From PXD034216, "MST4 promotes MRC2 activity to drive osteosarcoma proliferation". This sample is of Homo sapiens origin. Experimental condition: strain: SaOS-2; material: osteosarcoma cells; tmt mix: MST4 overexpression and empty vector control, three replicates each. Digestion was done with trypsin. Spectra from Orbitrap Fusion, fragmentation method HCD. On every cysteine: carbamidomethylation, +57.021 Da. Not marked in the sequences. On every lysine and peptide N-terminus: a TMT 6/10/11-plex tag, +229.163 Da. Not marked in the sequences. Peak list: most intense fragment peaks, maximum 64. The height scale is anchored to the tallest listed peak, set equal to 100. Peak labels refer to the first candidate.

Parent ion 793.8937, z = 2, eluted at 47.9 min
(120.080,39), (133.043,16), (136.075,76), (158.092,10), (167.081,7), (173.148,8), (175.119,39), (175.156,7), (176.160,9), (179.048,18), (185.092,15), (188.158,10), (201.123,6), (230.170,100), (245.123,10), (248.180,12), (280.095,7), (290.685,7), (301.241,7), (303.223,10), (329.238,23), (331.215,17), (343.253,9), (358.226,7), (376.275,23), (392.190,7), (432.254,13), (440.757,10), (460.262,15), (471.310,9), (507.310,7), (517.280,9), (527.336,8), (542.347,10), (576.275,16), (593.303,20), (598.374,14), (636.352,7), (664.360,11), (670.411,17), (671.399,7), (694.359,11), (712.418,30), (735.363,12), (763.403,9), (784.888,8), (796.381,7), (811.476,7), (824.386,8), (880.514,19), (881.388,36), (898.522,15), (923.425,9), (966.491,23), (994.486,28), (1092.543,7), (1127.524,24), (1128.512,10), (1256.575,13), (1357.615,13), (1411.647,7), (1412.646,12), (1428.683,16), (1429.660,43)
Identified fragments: 175.12 y1, 593.30 y5, 763.40 y7, 923.43 y8, 1127.52 y10, 1256.58 y11, 331.22 b1, 460.26 b2, 517.28 b3, 664.36 b4, 824.39 b5, 881.39 b6, 994.49 b7, 1412.65 b11, 158.09 y1-NH3, 245.12 y2-NH3, 392.19 y3-NH3, 576.28 y5-NH3, 303.22 a1, 636.35 a4, 796.38 a5, 966.49 a7, 784.89 p-H2O²⁺, 120.08 Imm-F, 133.04 Imm-C(cam), 230.17 cleaved tag
Shortlist:
1) TEGFCGLPSFSR (0.99)
Molecular formula: C67[13C]4H108N17[15N]O21S; Theoretical neutral mass: 1585.7762 Da; Source protein: Alpha-ketoglutarate-dependent dioxygenase alkB homolog 4 (ALKBH4, Q9NXW9); Location: 122-133; Observed mass: 1585.773 Da; Residues the ladder does not order: P8-S11